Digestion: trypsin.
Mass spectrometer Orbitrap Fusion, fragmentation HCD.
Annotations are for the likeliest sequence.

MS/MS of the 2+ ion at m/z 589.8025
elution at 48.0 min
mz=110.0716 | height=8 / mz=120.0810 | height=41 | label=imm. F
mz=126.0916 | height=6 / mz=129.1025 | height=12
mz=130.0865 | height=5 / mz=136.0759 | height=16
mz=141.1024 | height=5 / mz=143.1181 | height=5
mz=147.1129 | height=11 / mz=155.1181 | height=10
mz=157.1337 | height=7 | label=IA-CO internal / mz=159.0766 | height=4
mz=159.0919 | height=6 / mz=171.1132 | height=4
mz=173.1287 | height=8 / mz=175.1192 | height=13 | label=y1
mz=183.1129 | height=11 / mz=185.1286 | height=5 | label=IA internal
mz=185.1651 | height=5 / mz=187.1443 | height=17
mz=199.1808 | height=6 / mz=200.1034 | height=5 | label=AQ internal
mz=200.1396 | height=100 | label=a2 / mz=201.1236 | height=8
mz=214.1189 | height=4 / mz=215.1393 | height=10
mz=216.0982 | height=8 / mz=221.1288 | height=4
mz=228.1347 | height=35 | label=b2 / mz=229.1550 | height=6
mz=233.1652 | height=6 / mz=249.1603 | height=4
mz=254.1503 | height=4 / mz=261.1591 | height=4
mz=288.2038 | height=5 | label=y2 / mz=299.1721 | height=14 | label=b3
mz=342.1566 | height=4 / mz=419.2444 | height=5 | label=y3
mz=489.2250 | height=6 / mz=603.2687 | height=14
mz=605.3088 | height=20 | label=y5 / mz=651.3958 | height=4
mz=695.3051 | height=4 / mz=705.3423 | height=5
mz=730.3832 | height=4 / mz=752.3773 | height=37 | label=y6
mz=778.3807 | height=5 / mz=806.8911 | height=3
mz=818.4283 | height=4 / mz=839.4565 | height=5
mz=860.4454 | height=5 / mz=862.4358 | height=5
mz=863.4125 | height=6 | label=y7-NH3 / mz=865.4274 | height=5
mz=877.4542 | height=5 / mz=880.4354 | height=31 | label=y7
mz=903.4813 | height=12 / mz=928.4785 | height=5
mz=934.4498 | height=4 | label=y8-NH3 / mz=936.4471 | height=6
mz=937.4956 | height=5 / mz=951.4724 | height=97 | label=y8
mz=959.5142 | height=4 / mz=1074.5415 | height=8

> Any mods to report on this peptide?
Negative.

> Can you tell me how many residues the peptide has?
The peptide has 10 residues.

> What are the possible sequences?
1) NIAQFGEMIR, 99%

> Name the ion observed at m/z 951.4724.
Identity of m/z 951.4724: y8 - the last 8 residues (AQFGEMIR), charge 1+.

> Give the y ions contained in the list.
y1, y2, y3, y5, y6, y7 and y8.